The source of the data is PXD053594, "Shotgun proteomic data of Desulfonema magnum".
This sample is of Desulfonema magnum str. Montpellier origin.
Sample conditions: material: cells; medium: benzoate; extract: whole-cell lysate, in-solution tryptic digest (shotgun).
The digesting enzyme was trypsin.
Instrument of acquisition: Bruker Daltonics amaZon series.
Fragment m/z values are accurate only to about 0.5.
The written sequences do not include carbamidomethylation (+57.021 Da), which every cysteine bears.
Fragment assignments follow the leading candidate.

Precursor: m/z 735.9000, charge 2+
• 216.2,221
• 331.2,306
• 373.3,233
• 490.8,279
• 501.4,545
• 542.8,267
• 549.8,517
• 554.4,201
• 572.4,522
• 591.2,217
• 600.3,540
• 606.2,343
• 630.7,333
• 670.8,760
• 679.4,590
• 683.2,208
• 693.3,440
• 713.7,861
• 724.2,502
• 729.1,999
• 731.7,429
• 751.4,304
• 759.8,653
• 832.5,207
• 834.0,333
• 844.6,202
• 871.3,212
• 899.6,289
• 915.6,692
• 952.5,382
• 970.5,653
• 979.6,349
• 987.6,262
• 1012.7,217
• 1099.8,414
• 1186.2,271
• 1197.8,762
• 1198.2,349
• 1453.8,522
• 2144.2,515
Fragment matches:
mz,ion
373.3,y3
501.4,y5
600.3,y6
713.7,y7
899.6,y9
1012.7,y10
331.2,b3
572.4,b5
871.3,b8
970.5,b9
1197.8,b12
554.4,b5-18
952.5,b9-18
Ranked matches:
1. NSEQIGEIVGAVVR (confidence 0.99)
PTMs: none
Calculated mass: 1469.7838 Da
Precursor mass error: +1.1 ppm
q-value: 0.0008
From protein: Methyl-accepting chemotaxis protein signailing-domain containing protein (dnm_040700, A0A975BN90)
Residues: 165-178
Protein's organism: Desulfonema magnum
Neutral mass: 1469.785 Da
Order not fixed by the main ion series: N1-E3, G6-E7, G10-A11, V13-R14